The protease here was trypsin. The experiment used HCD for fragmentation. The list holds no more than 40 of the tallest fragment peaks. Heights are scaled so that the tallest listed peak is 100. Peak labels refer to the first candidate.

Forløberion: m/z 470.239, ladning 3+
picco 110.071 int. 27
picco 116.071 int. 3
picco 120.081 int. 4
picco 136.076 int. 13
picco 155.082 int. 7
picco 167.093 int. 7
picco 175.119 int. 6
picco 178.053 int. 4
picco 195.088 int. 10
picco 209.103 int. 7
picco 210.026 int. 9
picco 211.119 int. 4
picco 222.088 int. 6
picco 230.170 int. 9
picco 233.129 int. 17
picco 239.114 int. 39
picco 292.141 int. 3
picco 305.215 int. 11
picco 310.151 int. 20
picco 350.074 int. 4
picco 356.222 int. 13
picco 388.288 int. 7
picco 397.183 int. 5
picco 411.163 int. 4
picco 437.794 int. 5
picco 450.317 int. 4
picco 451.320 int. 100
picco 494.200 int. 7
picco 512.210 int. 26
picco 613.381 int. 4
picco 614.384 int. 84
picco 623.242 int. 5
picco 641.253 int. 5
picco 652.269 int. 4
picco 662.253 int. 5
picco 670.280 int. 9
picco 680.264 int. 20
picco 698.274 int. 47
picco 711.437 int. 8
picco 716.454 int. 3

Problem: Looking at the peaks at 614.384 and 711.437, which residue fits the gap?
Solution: Observed difference: 97.053. Matching residue: proline (P). Residue mass: 97.053.

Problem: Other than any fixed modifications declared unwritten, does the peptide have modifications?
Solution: Yes, it is modified: a TMTpro tag on K10.

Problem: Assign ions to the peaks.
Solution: [(110.071, "H immonium"), (136.076, "Y immonium"), (155.082, "int GP"), (209.103, "int HA"), (211.119, "a2+"), (239.114, "b2+"), (292.141, "b3-H2O+"), (305.215, "intact tag"), (310.151, "b3+"), (356.222, "y3++"), (397.183, "b4+"), (411.163, "int HASD"), (451.320, "y1+"), (494.200, "b5-H2O+"), (512.210, "b5+"), (614.384, "y2+"), (623.242, "b6-H2O+"), (641.253, "b6+"), (670.280, "a7+"), (680.264, "b7-H2O+"), (698.274, "b7+"), (711.437, "y3+")]

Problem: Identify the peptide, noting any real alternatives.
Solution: THASDEGPYK[TMTpro] (99%)

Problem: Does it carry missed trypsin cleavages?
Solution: Zero missed sites.